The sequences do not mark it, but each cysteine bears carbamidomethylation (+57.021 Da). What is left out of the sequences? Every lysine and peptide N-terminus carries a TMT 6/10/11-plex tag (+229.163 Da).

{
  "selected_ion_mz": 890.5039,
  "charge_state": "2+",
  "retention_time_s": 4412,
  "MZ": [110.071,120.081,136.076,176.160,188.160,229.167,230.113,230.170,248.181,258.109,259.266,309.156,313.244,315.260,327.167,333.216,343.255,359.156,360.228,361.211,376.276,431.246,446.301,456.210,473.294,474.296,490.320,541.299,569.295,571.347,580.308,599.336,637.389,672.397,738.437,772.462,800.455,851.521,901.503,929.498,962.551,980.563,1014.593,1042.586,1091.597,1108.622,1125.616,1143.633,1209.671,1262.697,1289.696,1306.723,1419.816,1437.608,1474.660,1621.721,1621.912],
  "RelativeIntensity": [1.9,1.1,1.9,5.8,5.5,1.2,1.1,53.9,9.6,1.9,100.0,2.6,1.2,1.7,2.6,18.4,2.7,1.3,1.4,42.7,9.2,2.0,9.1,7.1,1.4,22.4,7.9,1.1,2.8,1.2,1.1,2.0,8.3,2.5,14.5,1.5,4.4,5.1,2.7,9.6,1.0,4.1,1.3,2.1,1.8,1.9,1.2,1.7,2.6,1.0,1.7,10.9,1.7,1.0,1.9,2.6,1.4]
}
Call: MLPTQEITFNK [99%]
Calculated monoisotopic mass: 1779.0006 Da; Precursor mass error: -4.1 ppm; Backbone bonds with an ion: 10 of 10; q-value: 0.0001; Protein's organism: Bacillus subtilis; Neutral mass: 1778.993 Da; Residues the ladder does not order: none
Peak labels:
120.081 → F immonium
230.113 → internal-TQ
230.170 → intact tag
258.109 → internal-QE
309.156 → internal-PTQ-H2O
327.167 → internal-PTQ
333.216 → a1+
359.156 → internal-TQE
361.211 → b1+
376.276 → y1+
446.301 → a2+
456.210 → internal-PTQE
473.294 → y2-NH3+
474.296 → b2+
490.320 → y2+
569.295 → internal-PTQEI
571.347 → b3+
637.389 → y3+
672.397 → b4+
738.437 → y4+
772.462 → a5+
800.455 → b5+
851.521 → y5+
901.503 → a6+
929.498 → b6+
962.551 → y6-H2O+
980.563 → y6+
1014.593 → a7+
1042.586 → b7+
1091.597 → y7-NH3+
1108.622 → y7+
1125.616 → b8-H2O+
1143.633 → b8+
1209.671 → y8+
1289.696 → y9-NH3+
1306.723 → y9+
1419.816 → y10+

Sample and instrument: Sampled organism(s): Bacillus subtilis PY79. Recorded for this sample: strain: PY79; material: mature spores; extract: high pH reversed-phase peptide fraction; fraction: 6. The proteins were cleaved with trypsin. MS/MS acquired on Orbitrap Fusion.